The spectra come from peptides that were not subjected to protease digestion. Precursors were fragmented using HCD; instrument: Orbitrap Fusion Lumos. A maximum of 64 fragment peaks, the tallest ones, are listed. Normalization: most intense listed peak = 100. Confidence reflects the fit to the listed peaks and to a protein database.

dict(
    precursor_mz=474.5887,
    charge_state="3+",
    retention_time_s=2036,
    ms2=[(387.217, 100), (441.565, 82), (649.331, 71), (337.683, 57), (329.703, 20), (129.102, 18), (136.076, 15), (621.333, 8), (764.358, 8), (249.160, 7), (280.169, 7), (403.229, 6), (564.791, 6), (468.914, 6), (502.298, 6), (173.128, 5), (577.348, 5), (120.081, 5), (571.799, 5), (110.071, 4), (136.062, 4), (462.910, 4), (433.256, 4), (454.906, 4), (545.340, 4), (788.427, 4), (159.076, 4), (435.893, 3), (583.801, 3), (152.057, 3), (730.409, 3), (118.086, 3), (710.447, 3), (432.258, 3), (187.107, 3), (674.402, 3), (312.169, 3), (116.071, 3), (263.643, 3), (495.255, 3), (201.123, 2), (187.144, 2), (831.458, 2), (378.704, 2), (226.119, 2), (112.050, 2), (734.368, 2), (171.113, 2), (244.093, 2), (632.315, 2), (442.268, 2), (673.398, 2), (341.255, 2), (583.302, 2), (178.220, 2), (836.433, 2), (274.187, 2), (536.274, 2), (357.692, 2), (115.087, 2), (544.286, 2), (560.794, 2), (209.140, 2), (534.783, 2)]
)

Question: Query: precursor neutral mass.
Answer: The value is 1420.744 Da, the product of (m/z − 1.00728) and 3.

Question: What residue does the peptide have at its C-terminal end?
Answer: Valine [V].

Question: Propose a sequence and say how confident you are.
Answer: YLRTDDRVERV (99%)

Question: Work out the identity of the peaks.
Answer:
y1	118.086
imm(Y)	136.076
a2	249.160
y2	274.187
y5^2	329.703
y6-NH3^2	378.704
y6^2	387.217
y3	403.229
b3	433.256
prec-NH3^3	468.914
y8^2	495.255
y4	502.298
y9-NH3^2	564.791
y10-NH3^2	621.333
b5	649.331
b6	764.358

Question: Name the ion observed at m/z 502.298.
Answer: The peak at m/z 502.298 belongs to y4, i.e. the last 4 residues (VERV), charge 1+.

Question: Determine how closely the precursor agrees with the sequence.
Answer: The calculated m/z equals 474.5880; accordingly, the error equals +1.4 ppm.

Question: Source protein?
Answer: Microsomal glutathione S-transferase 1 (MGST1, P10620), residues 62 to 72.

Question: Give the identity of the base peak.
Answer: The annotation at m/z 387.217 is y6^2, which stands for the last 6 residues (DRVERV), charge 2+.